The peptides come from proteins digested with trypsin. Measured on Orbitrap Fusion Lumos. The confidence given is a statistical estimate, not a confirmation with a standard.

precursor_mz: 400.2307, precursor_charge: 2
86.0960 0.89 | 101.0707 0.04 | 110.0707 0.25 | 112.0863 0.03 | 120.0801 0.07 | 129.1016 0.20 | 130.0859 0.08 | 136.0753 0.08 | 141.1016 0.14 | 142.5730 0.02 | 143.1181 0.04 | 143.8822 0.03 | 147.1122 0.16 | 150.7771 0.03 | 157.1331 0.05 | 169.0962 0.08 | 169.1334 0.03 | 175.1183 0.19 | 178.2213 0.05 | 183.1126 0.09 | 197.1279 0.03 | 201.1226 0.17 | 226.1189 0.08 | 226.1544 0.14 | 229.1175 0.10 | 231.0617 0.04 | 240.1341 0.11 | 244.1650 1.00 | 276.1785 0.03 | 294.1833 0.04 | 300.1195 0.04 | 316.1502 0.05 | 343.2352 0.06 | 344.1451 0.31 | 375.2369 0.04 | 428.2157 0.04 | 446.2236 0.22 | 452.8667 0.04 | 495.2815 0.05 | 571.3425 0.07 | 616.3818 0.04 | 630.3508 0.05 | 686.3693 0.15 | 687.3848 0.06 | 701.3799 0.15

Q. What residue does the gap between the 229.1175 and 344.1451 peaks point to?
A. The gap equals 115.0276 and corresponds to aspartate (D), which has a residue mass of 115.0269.

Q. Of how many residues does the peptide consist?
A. 7 residues in total.

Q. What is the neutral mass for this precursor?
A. Result 798.447 Da; calc: (m/z − 1.00728) × 2.

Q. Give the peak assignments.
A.
y_1+ +K: 147.1122
y_2+ +P: 244.1650
y_3+ +V: 343.2352
y_5+ +DL: 571.3425
y_6+ +D: 686.3693
b_2+ +LD: 229.1175
b_3+ +D: 344.1451
y_1-H2O+: 129.1016
y_1-NH3+: 130.0859
y_2-H2O+: 226.1544
a_2+: 201.1226
a_3+: 316.1502
internal VP-CO: 169.1334
internal VP: 197.1279
internal DD: 231.0617
imm L/I: 86.0960

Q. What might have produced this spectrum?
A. LDDLVPK, 99%